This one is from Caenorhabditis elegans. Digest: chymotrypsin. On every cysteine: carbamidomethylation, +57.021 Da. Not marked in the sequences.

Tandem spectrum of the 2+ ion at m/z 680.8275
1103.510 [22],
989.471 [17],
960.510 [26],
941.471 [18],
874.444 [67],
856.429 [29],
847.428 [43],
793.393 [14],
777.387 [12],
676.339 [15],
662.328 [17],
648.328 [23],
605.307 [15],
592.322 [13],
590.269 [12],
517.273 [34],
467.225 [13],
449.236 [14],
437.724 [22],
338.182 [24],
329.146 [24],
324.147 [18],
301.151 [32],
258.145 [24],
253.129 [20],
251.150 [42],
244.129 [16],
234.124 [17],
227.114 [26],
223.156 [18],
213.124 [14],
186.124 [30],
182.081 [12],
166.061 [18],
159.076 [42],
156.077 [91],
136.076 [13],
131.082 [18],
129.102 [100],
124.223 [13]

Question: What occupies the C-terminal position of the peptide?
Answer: Y, that is, tyrosine.

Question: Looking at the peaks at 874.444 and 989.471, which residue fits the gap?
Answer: They sit 115.027 apart, and that matches aspartate (D) (residue mass 115.027).

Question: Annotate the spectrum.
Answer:
182.08,y1
605.31,y5
676.34,y6
777.39,y7
874.44,y8
437.72,y8^2
989.47,y9
1103.51,y10
159.08,b2
258.15,b3
941.47,b10
856.43,y8-H2O
131.08,a2
329.15,int VND
592.32,int PTAKGH
136.08,Y immonium

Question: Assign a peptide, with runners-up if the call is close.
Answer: {"SAVNDPTAKGHTY": "high"}

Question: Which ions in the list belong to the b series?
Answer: b2, b3 and b10.

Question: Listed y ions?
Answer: y1, y5, y6, y7, y8, y9 and y10.